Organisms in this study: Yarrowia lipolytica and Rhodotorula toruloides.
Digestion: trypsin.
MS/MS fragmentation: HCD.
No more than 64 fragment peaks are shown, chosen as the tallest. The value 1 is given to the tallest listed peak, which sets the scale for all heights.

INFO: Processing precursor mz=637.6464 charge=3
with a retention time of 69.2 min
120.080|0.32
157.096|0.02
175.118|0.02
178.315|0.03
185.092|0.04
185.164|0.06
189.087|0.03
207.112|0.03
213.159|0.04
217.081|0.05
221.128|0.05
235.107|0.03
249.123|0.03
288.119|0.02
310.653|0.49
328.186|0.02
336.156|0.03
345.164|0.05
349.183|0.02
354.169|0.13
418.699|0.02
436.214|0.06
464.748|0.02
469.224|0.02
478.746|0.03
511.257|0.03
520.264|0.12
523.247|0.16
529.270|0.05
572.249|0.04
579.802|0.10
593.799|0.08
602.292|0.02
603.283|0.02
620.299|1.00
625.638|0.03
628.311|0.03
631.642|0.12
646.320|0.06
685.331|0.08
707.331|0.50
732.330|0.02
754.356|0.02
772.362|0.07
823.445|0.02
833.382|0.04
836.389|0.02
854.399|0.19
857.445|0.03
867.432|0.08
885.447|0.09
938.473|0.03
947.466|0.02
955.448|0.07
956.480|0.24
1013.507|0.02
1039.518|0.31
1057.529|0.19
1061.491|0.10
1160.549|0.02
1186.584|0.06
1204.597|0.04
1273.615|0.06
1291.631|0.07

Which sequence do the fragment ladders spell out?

Given a precursor m/z of 637.6464 and a charge of 3+, the neutral mass equals 1909.917 Da.

y series | from C-terminus | start H2O + H+ (19.018):
y1 175.118: +156.100 = R
y3 349.183: +174.065 = a gap consistent with S + S
y4 436.214: +87.031 = S
y5 523.247: +87.033 = S
y6 620.299: +97.052 = P
y7 707.331: +87.032 = S
y8 854.399: +147.068 = F
y9 955.448: +101.049 = T
From the last y ion to the whole peptide (MH+): 955.48 = residues not identified by this step

b ladder, read from the N-terminal end, beginning with a proton (1.007):
b2 217.081: +216.074 = possibly D + T, or E + S (order not shown)
b3 288.119: +71.038 = A
b5 572.249: +284.130 = possibly F + H (order not shown)
b6 685.331: +113.082 = L/I
b7 772.362: +87.031 = S
b8 885.447: +113.085 = L/I
b9 956.480: +71.033 = A
b10 1057.529: +101.049 = T
b11 1204.597: +147.068 = F
b12 1291.631: +87.034 = S

That gives <216.074>A<284.130>LSLATFSPSS<174.065>R; these steps do not settle the rest. L is written for L/I.

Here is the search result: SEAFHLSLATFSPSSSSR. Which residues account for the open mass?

- SE: calculated 216.075, observed 216.074
- FH: calculated 284.127, observed 284.130
- SS: calculated 174.064, observed 174.065
Total: 1909.917 Da calculated, 1909.917 Da from the precursor.

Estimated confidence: confident
Identified fragments: F immonium (120.08), internal SP-CO (157.10), y1 (175.12), internal SP (185.09), a2 (189.09), internal FS-CO (207.11), b2 (217.08), internal TF-CO (221.13), internal FS (235.11), internal TF (249.12), b3 (288.12), y6 2+ (310.65), internal TFS (336.16), y7-H2O 2+ (345.16), y3 (349.18), y7 2+ (354.17), y8-H2O 2+ (418.70), y4 (436.21), y9-H2O 2+ (469.22), b9 2+ (478.75), b10-H2O 2+ (520.26), y5 (523.25), b10 2+ (529.27), b5 (572.25), b11-H2O 2+ (593.80), y6-H2O (602.29), y6 (620.30), precursor-H2O 3+ (631.64), b12 2+ (646.32), b6 (685.33), y7 (707.33), b7-H2O (754.36), b7 (772.36), y8-H2O (836.39), y8 (854.40), a8 (857.45), b8-H2O (867.43), b8 (885.45), b9-H2O (938.47), y9 (955.45), b9 (956.48), b10-H2O (1039.52), b10 (1057.53), b11-H2O (1186.58), b11 (1204.60), b12-H2O (1273.62), b12 (1291.63)